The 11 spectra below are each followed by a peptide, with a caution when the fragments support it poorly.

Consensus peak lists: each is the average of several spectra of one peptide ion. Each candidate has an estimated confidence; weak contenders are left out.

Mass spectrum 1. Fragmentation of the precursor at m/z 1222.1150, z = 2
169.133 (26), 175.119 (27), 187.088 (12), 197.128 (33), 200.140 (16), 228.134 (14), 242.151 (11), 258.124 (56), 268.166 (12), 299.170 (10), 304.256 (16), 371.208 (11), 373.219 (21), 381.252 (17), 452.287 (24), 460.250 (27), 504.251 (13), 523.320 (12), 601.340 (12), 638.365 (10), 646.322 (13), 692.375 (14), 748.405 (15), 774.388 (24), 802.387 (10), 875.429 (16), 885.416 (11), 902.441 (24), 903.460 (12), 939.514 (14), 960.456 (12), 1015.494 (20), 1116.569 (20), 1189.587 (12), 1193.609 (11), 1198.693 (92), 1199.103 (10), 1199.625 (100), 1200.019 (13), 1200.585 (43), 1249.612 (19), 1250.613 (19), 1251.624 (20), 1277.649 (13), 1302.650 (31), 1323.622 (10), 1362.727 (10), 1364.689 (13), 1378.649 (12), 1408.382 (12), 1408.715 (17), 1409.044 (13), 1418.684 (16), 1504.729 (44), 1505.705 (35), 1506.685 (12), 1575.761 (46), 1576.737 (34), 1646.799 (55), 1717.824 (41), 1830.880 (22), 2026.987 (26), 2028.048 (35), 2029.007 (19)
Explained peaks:
- y1 +R, 175.119
- y3 +PT, 373.219
- y4 +S, 460.250
- y5 +W, 646.322
- y7 +GA, 774.388
- y8 +Q, 902.441
- b2 +AW, 258.124
- b3 +L, 371.208
- y8-NH3, 885.416
- y14-H2O²⁺, 802.387
- b13-CH4SO, 1364.689
Sequence: AWLPVLAAASDWM(ox)LQGAWSPTR, medium, 80% or AWLPVLAAASDW(ox)MLQGAWSPTR, very low, 5%
Positional isomers that this scan does not fully resolve.

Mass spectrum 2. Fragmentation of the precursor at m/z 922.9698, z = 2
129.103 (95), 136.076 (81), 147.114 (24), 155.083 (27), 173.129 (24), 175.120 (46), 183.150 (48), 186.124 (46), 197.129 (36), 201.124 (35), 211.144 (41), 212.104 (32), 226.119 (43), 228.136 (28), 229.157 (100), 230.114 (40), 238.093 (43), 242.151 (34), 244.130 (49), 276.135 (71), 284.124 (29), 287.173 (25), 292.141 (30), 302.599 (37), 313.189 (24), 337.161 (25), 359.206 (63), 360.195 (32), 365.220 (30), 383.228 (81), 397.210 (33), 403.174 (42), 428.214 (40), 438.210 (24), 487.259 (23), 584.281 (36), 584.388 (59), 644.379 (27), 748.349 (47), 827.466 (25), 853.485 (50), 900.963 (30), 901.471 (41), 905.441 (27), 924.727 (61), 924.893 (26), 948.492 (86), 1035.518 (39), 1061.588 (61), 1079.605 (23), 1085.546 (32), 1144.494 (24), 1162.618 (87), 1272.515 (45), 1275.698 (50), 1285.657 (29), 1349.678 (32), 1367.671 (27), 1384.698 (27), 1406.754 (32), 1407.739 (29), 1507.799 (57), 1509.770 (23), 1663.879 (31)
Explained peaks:
- y1 +R, 175.120
- y3 +PS, 359.206
- y4 +Q, 487.259
- y8, 948.492
- y9 +L, 1061.588
- y10 +T, 1162.618
- y11 +L, 1275.698
- imm Y, 136.076
Sequence: HGVT(fo)M(ox)LTLGQYLQPSR, low, 55% or H(ox)GVT(fo)MLTLGQYLQPSR, very low, 25% or (fo)-HGVTM(ox)LTLGQYLQPSR, very low, 5%
Positional isomers that this scan does not fully resolve.
Protein match: Lipoyl synthase (lipA, P60716)
Position in protein: 255-270

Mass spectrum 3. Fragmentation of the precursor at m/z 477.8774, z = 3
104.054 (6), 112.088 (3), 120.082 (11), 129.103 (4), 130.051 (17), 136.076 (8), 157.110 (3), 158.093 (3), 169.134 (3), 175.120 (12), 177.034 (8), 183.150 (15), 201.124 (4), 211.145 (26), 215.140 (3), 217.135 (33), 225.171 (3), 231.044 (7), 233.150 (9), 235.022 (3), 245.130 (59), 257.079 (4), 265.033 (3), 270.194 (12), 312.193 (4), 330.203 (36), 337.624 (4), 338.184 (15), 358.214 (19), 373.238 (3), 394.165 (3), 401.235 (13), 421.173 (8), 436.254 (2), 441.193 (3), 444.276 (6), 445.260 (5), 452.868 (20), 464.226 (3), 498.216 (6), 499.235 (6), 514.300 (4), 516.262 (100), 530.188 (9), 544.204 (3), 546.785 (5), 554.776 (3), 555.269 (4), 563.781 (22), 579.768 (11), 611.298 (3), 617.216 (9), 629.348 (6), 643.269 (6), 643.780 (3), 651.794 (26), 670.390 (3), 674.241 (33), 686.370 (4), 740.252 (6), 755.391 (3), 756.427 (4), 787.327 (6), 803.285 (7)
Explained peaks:
- y1 +R, 175.120
- y2 +Y, 338.184
- y4 +GC(gsh), 803.285
- b2 +RL, 270.194
- b3 +M, 401.235
- b3²⁺, 201.124
- b4 +D, 516.262
- b5 +L, 629.348
- b6 +G, 686.370
- y1-H2O, 157.110
- y1-NH3, 158.093
- b4-NH3, 499.235
- a3, 373.238
- imm M, 104.054
- imm R-NH3, 112.088
- imm Y, 136.076
Sequence: RLMDLGC(gsh)YR, high, 99%
Modified residues: glutathionylation on C7
Formula: C57H94N18O19S3
Matched intensity: 30%
Bonds covered: 7 of 8
Protein match: Small ribosomal subunit protein uS13 (rpsM, P0A7S9)
Position in protein: 79-87

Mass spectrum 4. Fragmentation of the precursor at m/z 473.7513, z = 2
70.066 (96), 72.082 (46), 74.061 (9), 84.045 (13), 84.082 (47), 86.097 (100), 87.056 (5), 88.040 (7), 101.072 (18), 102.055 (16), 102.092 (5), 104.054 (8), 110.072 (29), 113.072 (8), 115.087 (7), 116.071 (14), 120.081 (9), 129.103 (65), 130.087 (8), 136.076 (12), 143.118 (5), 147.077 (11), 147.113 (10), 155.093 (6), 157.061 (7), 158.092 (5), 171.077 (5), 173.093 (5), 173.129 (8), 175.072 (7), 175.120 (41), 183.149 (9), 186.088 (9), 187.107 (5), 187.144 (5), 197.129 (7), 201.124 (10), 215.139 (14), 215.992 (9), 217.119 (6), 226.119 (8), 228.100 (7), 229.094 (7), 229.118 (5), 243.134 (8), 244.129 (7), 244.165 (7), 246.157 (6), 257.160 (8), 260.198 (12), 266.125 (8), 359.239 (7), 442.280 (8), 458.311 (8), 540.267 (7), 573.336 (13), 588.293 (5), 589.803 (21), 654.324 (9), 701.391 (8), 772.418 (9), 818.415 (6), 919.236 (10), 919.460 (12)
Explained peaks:
- y1 +R, 175.120
- y2 +A, 246.157
- y3 +L, 359.239
- y4 +V, 458.311
- y5 +D, 573.336
- y6 +Q, 701.391
- y7 +A, 772.418
- b2 +SS, 175.072
- y1-NH3, 158.092
- b2-H2O, 157.061
- b3-H2O, 228.100
- a2, 147.077
- imm V, 72.082
- imm Q-NH3, 84.045
- imm L/I, 86.097
- imm D, 88.040
- imm Q, 101.072
Sequence: SSAQDVLAR, high, 99%
Modified residues: none
Formula: C38H67N13O15
Matched intensity: 34%
Bonds covered: 7 of 8
Protein match: Uncharacterized protein YjfJ (yjfJ, P0AF78)
Position in protein: 217-225

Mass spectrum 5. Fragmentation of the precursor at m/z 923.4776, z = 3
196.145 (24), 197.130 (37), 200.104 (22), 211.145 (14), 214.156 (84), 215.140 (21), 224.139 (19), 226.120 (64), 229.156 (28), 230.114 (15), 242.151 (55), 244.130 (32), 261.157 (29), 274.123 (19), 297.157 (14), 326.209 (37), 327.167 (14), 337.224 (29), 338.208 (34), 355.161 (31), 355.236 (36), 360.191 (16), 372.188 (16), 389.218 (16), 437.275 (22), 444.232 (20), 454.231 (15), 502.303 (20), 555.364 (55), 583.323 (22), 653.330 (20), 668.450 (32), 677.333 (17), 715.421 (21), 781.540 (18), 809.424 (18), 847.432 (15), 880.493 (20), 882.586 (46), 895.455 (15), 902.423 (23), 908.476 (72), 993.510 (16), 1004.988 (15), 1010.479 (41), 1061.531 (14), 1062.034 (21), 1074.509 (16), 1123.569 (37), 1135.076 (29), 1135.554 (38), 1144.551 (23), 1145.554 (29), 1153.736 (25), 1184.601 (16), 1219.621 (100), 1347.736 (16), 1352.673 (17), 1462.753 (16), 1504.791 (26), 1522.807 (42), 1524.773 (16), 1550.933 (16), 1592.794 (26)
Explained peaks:
- y2 +NK, 261.157
- y3 +Q, 389.218
- y4 +I, 502.303
- y7 +GGV, 715.421
- y9 +FM, 993.510
- y11 +PE, 1219.621
- y12 +K, 1347.736
- y14 +MN, 1592.794
- b2 +QI, 242.151
- b3 +L, 355.236
- y2-NH3, 244.130
- y3-NH3, 372.188
- b2-H2O, 224.139
- b3-H2O, 337.224
- b3-NH3, 338.208
- b4-NH3, 437.275
- a2, 214.156
Sequence: QILVFLDTM(ox)VMNKPEFMGGVIQNK, medium, 75% or QILVFLDTMVM(ox)NKPEFMGGVIQNK, very low, 15%
Positional isomers that this scan does not fully resolve.

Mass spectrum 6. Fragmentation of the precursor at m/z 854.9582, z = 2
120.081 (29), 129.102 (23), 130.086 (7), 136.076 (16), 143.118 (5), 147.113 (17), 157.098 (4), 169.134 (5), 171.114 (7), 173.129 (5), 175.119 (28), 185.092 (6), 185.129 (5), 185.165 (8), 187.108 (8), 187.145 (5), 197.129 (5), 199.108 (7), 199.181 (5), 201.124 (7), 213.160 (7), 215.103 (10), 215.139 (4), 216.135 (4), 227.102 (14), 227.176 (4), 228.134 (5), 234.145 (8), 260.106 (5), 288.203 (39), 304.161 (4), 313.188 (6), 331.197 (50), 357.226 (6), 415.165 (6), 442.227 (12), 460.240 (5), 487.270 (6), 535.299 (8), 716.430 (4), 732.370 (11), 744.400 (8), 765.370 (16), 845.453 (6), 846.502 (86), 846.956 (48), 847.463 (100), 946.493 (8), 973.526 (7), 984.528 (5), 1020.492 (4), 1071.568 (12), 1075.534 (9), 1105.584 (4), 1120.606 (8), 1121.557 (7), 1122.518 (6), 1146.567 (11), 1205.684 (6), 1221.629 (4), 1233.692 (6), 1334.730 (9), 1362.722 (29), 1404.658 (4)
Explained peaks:
- y1 +K, 147.113
- y2 +S, 234.145
- y3 +P, 331.197
- y4 +E, 460.240
- b2 +TV, 201.124
- b3 +R, 357.226
- y1-H2O, 129.102
- y1-NH3, 130.086
- y2-H2O, 216.135
- y3-H2O, 313.188
- y4-H2O, 442.227
- a2, 173.129
- imm F, 120.081
Sequence: TVRPM(ox)FLQFIEPSK, low, 55% or TVRPMFLQFIEP(ox)SK, very low, 35%
Positional isomers that this scan does not fully resolve.
Protein match: Uridine kinase (udk, P0A8F4)
Position in protein: 171-184

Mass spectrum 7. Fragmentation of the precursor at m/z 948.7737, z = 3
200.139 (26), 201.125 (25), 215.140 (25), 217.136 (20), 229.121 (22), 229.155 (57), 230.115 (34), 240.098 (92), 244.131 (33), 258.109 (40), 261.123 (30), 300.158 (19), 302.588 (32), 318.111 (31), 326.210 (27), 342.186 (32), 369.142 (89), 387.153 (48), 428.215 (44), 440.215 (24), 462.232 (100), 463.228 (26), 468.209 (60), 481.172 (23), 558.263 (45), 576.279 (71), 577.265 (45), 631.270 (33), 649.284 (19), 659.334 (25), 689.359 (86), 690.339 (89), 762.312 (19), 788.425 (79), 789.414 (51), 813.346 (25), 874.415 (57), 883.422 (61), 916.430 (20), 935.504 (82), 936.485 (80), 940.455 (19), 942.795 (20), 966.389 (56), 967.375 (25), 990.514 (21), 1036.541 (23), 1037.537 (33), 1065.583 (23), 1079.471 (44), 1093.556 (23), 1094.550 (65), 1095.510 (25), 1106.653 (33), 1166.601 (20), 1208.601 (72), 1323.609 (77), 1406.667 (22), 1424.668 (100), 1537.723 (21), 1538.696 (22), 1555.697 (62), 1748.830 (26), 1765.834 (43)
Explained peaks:
- y4, 462.232
- y5 +N, 576.279
- y6 +I, 689.359
- y7 +V, 788.425
- y8 +F(deam), 936.485
- y9 +T, 1037.537
- y10 +G, 1094.550
- y11 +N, 1208.601
- y12 +D, 1323.609
- y13 +T, 1424.668
- y14 +M, 1555.697
- y16 +PL, 1765.834
- y16²⁺, 883.422
- b2 +EQ, 258.109
- b3 +E, 387.153
- b5 +VY, 649.284
- b8 +MGE, 966.389
- b9 +I, 1079.471
- y5-H2O, 558.263
- y13-H2O, 1406.667
- y14-H2O, 1537.723
- y14-NH3, 1538.696
- y16-NH3, 1748.830
- y16-H2O²⁺, 874.415
- b2-H2O, 240.098
- b3-H2O, 369.142
- b4-H2O, 468.209
- b5-H2O, 631.270
- b6-H2O, 762.312
- a2, 230.115
- parent-H2O³⁺, 942.795
- internal EV-CO, 201.125
- internal EV, 229.121
- internal GEI, 300.158
- internal MGE, 318.111
- internal PLM, 342.186
- internal YMGE, 481.172
- y4 13C, 463.228
Sequence: EQEVYMGEIPLMTDNGTF(deam)VINGTER, high, 99%
Modified residues: deamidation on F18
Formula: C122H190N30O44S2
Matched intensity: 68%
Bonds covered: 16 of 24
Protein match: DNA-directed RNA polymerase subunit beta (rpoB, P0A8V2)
Position in protein: 119-143

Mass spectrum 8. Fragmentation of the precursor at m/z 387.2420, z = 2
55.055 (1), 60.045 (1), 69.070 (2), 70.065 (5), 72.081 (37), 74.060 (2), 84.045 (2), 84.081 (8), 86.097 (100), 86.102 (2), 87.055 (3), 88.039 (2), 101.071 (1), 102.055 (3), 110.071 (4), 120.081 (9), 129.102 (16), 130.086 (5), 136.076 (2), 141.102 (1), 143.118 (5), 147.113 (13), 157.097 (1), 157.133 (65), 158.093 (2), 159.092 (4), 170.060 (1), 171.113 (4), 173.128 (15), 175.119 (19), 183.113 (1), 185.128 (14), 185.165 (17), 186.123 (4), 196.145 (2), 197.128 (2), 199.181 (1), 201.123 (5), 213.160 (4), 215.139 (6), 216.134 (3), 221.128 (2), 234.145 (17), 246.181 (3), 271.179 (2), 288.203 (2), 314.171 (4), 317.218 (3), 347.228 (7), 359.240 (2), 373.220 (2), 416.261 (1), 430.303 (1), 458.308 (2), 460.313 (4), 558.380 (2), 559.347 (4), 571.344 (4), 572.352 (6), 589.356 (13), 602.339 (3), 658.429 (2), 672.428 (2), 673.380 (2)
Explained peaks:
- y1 +K, 147.113
- y2 +S, 234.145
- y3 +L, 347.228
- y4 +L, 460.313
- y5 +E, 589.356
- b2 +AI, 185.128
- b3 +E, 314.171
- y1-H2O, 129.102
- y1-NH3, 130.086
- y2-H2O, 216.134
- y5-H2O, 571.344
- a2, 157.133
- internal LS-CO, 173.128
- internal LS-H2O, 183.113
- internal LS, 201.123
- imm S, 60.045
- imm E-H2O, 84.045
- imm K-NH3, 84.081
- imm L/I, 86.097
- imm E, 102.055
Sequence: AIELLSK, high, 99%
Modified residues: none
Formula: C35H64N8O11
Matched intensity: 62%
Bonds covered: 5 of 6
Protein match: Alkaline phosphatase (phoA, P00634)
Position in protein: 328-334

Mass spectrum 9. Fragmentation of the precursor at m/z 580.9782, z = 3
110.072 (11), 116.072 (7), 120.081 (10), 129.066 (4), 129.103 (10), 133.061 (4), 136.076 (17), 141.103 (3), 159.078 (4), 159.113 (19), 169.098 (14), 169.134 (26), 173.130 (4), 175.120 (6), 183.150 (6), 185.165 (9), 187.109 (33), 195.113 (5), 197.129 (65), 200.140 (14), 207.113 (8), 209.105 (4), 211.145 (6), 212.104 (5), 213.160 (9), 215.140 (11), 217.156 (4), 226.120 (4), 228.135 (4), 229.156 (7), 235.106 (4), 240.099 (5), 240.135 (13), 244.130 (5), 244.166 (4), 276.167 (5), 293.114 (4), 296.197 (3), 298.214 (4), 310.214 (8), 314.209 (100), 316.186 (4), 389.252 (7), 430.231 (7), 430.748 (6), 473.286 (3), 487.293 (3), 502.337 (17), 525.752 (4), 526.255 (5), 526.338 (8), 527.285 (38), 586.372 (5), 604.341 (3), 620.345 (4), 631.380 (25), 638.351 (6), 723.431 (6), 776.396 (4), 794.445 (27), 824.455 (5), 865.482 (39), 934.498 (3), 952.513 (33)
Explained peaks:
- y1 +R, 175.120
- y2 +T, 276.167
- y3 +I, 389.252
- y4 +L, 502.337
- y5 +E, 631.380
- y6 +Y, 794.445
- y7 +A, 865.482
- y8 +S, 952.513
- y8-H2O, 934.498
- imm Y, 136.076
Sequence: IAEM(ox)TKVSAYELITR, high, 99%
Modified residues: oxidation on M4
Formula: C76H129N19O25S
Matched intensity: 24%
Bonds covered: 8 of 14
Protein match: Alanine racemase, biosynthetic (alr, P0A6B4)
Position in protein: 334-348

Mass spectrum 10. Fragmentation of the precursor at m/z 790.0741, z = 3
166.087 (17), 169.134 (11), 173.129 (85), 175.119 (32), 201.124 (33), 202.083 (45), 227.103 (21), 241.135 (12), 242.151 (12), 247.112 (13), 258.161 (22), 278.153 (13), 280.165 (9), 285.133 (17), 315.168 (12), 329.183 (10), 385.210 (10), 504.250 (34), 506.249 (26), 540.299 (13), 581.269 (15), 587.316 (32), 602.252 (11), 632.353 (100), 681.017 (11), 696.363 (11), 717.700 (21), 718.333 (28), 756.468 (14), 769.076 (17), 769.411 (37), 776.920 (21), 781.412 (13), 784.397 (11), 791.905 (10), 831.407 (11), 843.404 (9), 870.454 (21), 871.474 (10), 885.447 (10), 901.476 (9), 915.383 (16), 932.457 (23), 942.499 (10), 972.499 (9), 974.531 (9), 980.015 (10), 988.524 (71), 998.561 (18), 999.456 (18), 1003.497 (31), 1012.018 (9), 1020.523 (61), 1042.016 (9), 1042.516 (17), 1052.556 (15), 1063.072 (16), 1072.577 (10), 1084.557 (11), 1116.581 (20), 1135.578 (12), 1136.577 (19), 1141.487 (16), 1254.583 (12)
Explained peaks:
- y1 +R, 175.119
- y5, 632.353
- y6 +H, 769.411
- y6²⁺, 385.210
- y7 +T, 870.454
- y17²⁺, 1020.523
- y18²⁺ +Q, 1084.557
- b2 +SI, 201.124
- b3 +Q, 329.183
- y9-NH3²⁺, 540.299
- y17-NH3²⁺, 1012.018
- b11-H2O, 1254.583
- a2, 173.129
- parent-NH3³⁺, 784.397
Sequence: SIQPAMLRDD(ox)EILTHPVFNR, fairly high, 90%
Modified residues: oxidation on D10
Formula: C103H166N30O32S
Matched intensity: 34%
Bonds covered: 6 of 19
Protein match: Glycine dehydrogenase (decarboxylating) (gcvP, P33195)
Position in protein: 462-481

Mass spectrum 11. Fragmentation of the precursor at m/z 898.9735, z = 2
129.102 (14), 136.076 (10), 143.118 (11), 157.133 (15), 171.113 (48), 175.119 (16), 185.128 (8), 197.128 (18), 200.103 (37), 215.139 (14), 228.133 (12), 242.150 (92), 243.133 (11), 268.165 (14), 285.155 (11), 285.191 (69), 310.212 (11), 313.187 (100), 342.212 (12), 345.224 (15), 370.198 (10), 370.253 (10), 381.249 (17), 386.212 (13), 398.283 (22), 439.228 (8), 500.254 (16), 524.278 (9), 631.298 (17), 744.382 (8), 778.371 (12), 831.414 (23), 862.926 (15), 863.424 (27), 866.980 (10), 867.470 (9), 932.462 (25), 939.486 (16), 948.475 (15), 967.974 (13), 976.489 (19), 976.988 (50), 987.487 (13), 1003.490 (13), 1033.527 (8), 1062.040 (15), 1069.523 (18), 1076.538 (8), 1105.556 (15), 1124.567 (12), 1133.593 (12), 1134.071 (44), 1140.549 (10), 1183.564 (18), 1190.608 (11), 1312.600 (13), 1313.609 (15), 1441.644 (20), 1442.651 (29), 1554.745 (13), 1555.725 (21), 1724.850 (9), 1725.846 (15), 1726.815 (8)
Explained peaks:
- y1 +R, 175.119
- y3 +GL, 345.224
- y9, 1003.490
- y10 +H, 1140.549
- y9-CH4SO, 939.486
- y10-CH4SO, 1076.538
- parent-CH4SO²⁺, 866.980
- parent-CH4SO²⁺ 13C, 867.470
Sequence: MVVTLIHPIAM(ox)DDGLR, low, 55% or M(ox)VVTLIHPIAMDDGLR, very low, 30% or none of these, very low, 15%
Positional isomers that this scan does not fully resolve.

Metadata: The sample was sourced from Escherichia coli. The fragments were produced by HCD.